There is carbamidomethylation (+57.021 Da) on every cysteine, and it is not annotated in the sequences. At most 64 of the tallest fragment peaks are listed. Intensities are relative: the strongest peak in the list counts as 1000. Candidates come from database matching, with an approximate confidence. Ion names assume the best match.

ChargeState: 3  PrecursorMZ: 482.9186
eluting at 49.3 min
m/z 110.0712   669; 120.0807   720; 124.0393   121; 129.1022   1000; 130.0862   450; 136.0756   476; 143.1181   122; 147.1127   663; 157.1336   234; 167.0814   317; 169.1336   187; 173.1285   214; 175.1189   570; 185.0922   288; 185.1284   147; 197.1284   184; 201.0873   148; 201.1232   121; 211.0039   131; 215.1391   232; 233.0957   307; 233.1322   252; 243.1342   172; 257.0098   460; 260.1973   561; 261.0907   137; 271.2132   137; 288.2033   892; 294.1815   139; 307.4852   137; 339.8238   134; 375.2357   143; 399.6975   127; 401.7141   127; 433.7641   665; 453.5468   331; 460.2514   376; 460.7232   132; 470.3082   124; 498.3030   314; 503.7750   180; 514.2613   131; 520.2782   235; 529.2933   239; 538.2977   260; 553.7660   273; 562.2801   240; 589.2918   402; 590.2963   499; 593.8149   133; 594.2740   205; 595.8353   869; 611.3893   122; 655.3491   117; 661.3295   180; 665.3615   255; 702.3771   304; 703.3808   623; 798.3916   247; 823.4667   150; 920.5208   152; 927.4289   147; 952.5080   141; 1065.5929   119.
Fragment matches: {"y1": 147.1127, "y2": 260.1973, "y7": 920.5208, "y8^2+": 529.2933, "y9^2+": 593.8149, "b9^2+": 594.2740, "y1-18": 129.1022, "y1-17": 130.0862, "b2-64": 197.1284, "a2": 233.1322, "int IRED": 514.2613, "imm H": 110.0712, "imm F": 120.0807}
Interpretation: M[Oxidation]LEHFIREDLK
Match probability: 0.99
Not ruled out: nothing close
Calculated monoisotopic mass: 1445.7337 Da; Precursor error: +0.2 ppm; Explained intensity: 28%; Bonds covered: 5 of 10; Order not shown by the fragments: M1-L2, F5-D9

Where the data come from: Digest: trypsin. Note that the data were acquired on Orbitrap Exploris 480 with HCD fragmentation.